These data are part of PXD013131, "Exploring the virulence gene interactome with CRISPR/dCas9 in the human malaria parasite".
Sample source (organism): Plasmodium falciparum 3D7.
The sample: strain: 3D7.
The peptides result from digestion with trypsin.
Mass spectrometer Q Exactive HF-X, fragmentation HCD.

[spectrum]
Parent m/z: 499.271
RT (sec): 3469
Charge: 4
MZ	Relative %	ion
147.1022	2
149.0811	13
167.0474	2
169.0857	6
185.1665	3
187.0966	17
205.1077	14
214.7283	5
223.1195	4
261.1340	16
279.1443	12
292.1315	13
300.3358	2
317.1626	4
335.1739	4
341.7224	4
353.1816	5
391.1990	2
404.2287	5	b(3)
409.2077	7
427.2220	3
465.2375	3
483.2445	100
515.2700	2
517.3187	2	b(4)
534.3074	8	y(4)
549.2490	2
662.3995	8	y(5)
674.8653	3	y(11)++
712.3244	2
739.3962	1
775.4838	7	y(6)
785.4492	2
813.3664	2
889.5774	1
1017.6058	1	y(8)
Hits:
- FKQIEDSEEIIKYVPR [90%]
Elemental formula: C91H144N22O28; Calculated monoisotopic mass: 1993.0520 Da; Matched intensity: 12%; Bond coverage: 7 of 15; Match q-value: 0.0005; Protein: Inner membrane complex protein 1c, putative (PF3D7_1003600, Q8IK01); Residues: 140-155; Taxon: Plasmodium falciparum; Residues the ladder does not order: F1-Q3, D6-E8, E9-I10, Y13-R16